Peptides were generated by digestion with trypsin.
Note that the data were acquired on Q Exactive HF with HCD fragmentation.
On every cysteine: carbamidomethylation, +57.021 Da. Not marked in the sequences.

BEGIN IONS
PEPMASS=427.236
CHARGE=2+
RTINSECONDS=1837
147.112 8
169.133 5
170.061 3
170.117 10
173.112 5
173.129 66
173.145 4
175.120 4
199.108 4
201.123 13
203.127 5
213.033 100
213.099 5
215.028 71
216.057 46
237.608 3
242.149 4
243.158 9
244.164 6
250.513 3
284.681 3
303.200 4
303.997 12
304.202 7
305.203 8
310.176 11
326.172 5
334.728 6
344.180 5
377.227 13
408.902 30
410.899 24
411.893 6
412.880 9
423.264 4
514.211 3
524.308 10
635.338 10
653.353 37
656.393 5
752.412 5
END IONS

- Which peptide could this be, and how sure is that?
  TVETLYK [0.99]

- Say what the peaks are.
  147.112 is y1; 173.129 is a2; 201.123 is b2; 310.176 is y2; 326.172 is internal-ETL-H2O; 344.180 is internal-ETL; 423.264 is y3; 524.308 is y4; 635.338 is y5-H2O; 653.353 is y5; 752.412 is y6

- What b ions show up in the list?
  b2.

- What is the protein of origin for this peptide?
  Solute carrier family 25 member 3 (slc25a3a, Q6PC47), residues 233 to 239.

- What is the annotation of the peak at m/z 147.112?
  Ion: y1. m/z: 147.112. Corresponds to the last residue (K), charge 1+.

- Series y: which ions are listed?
  y1, y2, y3, y4, y5 and y6.